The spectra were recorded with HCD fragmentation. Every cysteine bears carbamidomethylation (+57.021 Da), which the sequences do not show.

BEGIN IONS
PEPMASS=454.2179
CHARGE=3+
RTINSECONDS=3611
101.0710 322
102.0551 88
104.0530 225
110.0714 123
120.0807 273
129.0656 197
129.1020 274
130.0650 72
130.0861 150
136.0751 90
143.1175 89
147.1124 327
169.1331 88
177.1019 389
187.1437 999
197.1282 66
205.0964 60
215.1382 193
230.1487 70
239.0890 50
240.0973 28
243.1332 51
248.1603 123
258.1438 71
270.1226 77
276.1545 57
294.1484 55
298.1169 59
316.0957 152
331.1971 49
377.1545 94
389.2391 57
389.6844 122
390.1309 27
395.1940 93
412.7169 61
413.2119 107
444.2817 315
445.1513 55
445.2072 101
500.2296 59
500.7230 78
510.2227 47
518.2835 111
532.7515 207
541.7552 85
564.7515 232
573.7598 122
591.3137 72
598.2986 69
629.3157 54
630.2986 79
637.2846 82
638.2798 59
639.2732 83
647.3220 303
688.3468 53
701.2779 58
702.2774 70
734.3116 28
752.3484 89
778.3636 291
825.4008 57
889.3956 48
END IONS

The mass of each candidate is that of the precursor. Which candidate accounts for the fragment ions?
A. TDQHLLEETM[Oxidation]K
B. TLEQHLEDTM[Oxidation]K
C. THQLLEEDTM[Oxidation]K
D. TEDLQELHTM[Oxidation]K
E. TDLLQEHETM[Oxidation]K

B

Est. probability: 99%
Peak annotations: 101.0710 (imm Q), 102.0551 (imm E), 104.0530 (imm M), 110.0714 (imm H), 129.1020 (y1-18), 130.0861 (y1-17), 147.1124 (y1), 187.1437 (a2), 197.1282 (b2-18), 215.1382 (b2), 230.1487 (y2-64), 294.1484 (y2), 331.1971 (y3-64), 395.1940 (y3), 445.2072 (y7^2+), 500.2296 (y8-18^2+), 500.7230 (y8-17^2+), 510.2227 (y4), 541.7552 (y9-64^2+), 564.7515 (y9-18^2+), 573.7598 (y9^2+), 598.2986 (y10-64^2+), 630.2986 (y10^2+), 639.2732 (y5), 688.3468 (y6-64), 752.3484 (y6), 889.3956 (y7)